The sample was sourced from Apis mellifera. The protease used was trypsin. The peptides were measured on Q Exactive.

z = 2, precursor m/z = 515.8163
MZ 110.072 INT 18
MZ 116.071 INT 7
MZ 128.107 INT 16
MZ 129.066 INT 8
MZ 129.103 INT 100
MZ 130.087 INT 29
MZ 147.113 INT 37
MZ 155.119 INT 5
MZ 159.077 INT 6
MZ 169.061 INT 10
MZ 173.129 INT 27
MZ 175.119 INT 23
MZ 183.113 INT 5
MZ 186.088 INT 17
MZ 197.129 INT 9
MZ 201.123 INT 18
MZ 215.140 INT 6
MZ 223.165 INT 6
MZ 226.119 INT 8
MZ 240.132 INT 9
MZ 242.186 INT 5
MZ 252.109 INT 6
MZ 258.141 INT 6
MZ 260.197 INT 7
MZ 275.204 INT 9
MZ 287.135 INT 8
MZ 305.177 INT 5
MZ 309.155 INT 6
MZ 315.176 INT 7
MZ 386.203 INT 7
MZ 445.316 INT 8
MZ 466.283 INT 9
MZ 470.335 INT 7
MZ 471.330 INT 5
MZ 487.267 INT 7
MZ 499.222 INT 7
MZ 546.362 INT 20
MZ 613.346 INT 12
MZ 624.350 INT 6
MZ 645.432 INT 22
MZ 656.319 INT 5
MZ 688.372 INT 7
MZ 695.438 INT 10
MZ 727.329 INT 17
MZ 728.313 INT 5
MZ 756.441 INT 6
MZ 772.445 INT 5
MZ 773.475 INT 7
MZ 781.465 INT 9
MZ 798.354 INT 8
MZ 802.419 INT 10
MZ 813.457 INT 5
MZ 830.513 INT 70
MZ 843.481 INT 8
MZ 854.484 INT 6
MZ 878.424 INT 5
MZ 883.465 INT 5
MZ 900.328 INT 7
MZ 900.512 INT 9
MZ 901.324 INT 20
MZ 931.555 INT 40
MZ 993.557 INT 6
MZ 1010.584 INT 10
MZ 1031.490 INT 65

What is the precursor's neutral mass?
M = (m/z − 1.00728) × 2 = 1029.618 Da.

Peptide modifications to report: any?
No, nothing to report.

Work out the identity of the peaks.
129.103 is y(1)-H2O, 130.087 is y(1)-NH3, 147.113 is y(1), 173.129 is a(2), 183.113 is b(2)-H2O, 201.123 is b(2), 240.132 is b(3)-H2O, 258.141 is b(3), 275.204 is y(2), 287.135 is internal-TGQ, 386.203 is b(4), 445.316 is y(4), 466.283 is y(9)++, 546.362 is y(5), 645.432 is y(6), 773.475 is y(7), 830.513 is y(8), 931.555 is y(9)

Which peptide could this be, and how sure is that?
1. VTGQVTGLKK, probability 99%

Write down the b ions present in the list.
b2, b3 and b4.